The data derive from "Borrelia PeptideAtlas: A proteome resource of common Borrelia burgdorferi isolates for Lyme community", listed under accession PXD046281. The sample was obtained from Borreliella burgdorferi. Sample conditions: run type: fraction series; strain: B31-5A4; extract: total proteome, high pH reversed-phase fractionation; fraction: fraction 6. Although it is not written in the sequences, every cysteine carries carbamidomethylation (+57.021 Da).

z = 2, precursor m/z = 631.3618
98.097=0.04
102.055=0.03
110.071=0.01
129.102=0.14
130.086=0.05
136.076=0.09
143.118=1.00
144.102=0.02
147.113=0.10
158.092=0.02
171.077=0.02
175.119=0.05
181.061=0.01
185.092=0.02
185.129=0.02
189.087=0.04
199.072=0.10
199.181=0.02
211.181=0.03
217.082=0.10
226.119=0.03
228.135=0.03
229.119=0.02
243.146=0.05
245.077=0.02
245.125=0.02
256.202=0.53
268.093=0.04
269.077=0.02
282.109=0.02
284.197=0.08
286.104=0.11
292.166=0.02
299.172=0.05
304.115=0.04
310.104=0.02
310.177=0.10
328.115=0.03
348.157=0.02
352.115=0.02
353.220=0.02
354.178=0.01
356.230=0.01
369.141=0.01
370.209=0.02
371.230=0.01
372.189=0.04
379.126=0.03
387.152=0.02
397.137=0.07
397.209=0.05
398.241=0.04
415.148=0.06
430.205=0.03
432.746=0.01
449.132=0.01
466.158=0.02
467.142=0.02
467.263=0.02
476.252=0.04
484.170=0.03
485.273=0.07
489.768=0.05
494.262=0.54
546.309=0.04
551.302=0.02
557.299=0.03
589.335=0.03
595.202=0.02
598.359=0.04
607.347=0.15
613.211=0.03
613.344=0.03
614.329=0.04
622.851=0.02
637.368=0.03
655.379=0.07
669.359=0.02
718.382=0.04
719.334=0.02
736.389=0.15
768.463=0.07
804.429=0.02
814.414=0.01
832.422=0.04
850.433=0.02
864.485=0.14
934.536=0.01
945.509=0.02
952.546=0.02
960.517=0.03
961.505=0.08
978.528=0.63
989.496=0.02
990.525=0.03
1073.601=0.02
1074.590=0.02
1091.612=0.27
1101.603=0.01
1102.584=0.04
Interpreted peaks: no ion series assigned
Best match: no reliable match
Observed mass: 1260.709 Da